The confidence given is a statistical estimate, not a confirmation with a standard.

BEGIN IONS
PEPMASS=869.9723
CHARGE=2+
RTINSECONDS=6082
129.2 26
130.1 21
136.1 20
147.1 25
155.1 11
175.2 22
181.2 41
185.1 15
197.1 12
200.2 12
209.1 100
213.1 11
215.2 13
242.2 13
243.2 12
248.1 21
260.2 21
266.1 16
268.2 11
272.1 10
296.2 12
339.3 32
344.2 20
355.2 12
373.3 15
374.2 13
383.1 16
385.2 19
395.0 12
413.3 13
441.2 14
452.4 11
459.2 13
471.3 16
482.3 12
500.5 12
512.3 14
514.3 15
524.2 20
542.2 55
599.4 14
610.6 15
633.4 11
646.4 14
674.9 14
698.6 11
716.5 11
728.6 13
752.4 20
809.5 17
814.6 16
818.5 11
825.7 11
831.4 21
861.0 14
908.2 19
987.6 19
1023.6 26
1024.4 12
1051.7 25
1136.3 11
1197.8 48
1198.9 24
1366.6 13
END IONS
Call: HAGFEPIGVDLTELLK [very high, 99%]
PTMs: none
Elemental formula: C80H127N19O24
Error: -0.1 ppm
Matched intensity: 56%
Cleavages seen: 11 of 15
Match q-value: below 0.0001
Stretches of unproven order: H1-A2, P6-I7, L11-E13
Peak annotations: 129.2 = y1-H2O, 147.1 = y1, 181.2 = a2, 209.1 = b2, 242.2 = y2-H2O, 248.1 = b3-H2O, 260.2 = y2, 266.1 = b3, 355.2 = y3-H2O, 373.3 = y3, 385.2 = a4, 413.3 = b4, 512.3 = b10^2, 514.3 = a5, 524.2 = b5-H2O, 542.2 = b5, 599.4 = y11^2, 716.5 = y6, 752.4 = b7, 809.5 = b8, 831.4 = y7, 861.0 = precursor-H2O^2, 987.6 = y9, 1023.6 = b10, 1024.4 = b10 13C, 1197.8 = y11, 1198.9 = y11 13C, 1366.6 = b13

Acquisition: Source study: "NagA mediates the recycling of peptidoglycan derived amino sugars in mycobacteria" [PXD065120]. The material is from Mycolicibacterium smegmatis. Recorded for this sample: material: whole cells; medium: Middlebrook 7H9; time: mid-exponential phase (OD600 0.8); genotype: nagA deletion mutant. The protein sample was treated with trypsin for digestion. The instrument was Orbitrap Fusion. Expect fragment mass errors of up to 0.5 m/z.